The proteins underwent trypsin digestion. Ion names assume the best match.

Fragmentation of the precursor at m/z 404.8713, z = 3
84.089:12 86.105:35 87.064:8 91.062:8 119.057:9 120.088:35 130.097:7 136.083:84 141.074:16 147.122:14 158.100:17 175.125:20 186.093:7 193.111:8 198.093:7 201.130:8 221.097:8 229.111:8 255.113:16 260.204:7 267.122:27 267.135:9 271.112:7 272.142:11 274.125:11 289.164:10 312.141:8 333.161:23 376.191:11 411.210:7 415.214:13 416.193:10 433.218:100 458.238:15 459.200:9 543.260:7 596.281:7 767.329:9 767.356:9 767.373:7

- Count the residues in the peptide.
  It contains 12 residues.

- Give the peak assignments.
  y2 +NR at 289.164 | y3 +S at 376.191 | y4 +G at 433.218 | y5 +Y at 596.281 | y8 +GGG at 767.356 | b3 +NAF at 333.161 | y2-NH3 at 272.142 | y4-H2O at 415.214 | y4-NH3 at 416.193 | b6-NH3 at 543.260

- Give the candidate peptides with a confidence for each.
  NAFLGGGYGSNR 99%

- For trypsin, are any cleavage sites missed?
  No site was missed.

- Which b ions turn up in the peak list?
  b3.

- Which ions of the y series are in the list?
  y2, y3, y4, y5 and y8.

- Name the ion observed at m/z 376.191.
  The m/z 376.191 peak is y3, meaning the last 3 residues (SNR), charge 1+.